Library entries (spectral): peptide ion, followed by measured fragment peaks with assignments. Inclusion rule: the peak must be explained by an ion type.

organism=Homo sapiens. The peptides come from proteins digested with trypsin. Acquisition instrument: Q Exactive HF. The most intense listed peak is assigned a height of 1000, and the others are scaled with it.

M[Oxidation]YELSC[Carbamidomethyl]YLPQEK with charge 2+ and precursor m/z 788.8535
129.102 [203][y1-H2O] 133.043 [63][imm. C(cam)]
136.076 [86][imm. Y] 147.113 [99][y1]
201.123 [123][int(LS)] 211.146 [47][int(LP)]
226.118 [177][int(PQ)] 247.109 [116][b2-CH4SO]
283.111 [374][a2] 311.105 [333][b2]
355.162 [126][int(PQE)] 376.150 [82][b3-CH4SO]
440.148 [314][b3] 501.266 [1000][y4]
614.352 [105][y5] 937.443 [108][y7]
1024.483 [195][y8] 1137.570 [141][y9]
1266.610 [87][y10]
Confidence in the match: 99%

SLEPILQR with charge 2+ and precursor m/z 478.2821
173.128 [1000][a2] 175.119 [243][y1]
201.123 [403][b2] 303.177 [101][y2]
313.706 [87][y5++] 416.262 [197][y3]
529.339 [136][y4] 626.396 [808][y5]
737.421 [71][y6-H2O] 755.442 [192][y6]
Confidence in the match: 99%

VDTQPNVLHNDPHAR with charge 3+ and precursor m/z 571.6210
110.071 [150][imm. H] 175.118 [177][y1]
187.107 [284][a2] 189.086 [52][int(DT-CO)]
212.103 [309][int(PN)] 215.103 [283][b2]
217.081 [124][int(DT)] 226.118 [62][int(QP)]
230.113 [132][int(TQ)] 240.636 [77][y4++]
298.139 [107][b3-H2O] 311.171 [298][int(PNV)]
316.150 [77][b3] 327.128 [47][int(NDP)]
367.135 [78][int(HND)] 423.702 [113][y7++]
480.268 [1000][y4] 561.315 [75][int(PNVLH)]
595.293 [61][y5] 690.840 [135][y12-NH3++]
709.336 [162][y6] 846.396 [448][y7]
959.477 [296][y8] 1269.642 [580][y11]
Confidence in the match: 99%

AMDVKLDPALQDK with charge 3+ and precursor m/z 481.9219
129.102 [1000][y1-H2O] 147.113 [534][y1]
175.090 [584][a2] 203.084 [74][b2]
262.140 [131][y2] 336.191 [95][y6++]
357.215 [104][int(KLD)] 410.242 [94][int(PALQ)]
456.282 [83][int(DVKL)] 503.280 [127][y4]
574.325 [94][y5] 671.375 [397][y6]
786.397 [149][y7] 899.487 [136][y8]
1027.580 [99][y9]
Confidence in the match: 99%

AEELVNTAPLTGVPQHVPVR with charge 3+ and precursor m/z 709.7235
173.092 [284][a2] 175.118 [96][y1]
201.087 [600][b2] 287.136 [104][int(NTA)]
315.165 [119][int(VNT)] 330.129 [645][b3]
369.213 [121][int(PLTG)] 371.240 [326][y3]
416.745 [160][y7++] 443.214 [211][b4]
545.312 [131][y10++] 685.898 [146][y13++]
832.479 [1000][y7] 988.578 [311][y9]
1089.613 [166][y10] 1299.755 [873][y12]
Confidence in the match: 99%

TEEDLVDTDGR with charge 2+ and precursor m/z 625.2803
175.119 [367][y1] 203.102 [1000][a2]
231.097 [761][b2] 232.141 [568][y2]
347.166 [93][y3] 360.142 [76][b3]
448.214 [341][y4] 475.172 [140][b4]
563.243 [726][y5] 662.318 [796][y6]
890.421 [515][y8] 1019.463 [741][y9]
Confidence in the match: 99%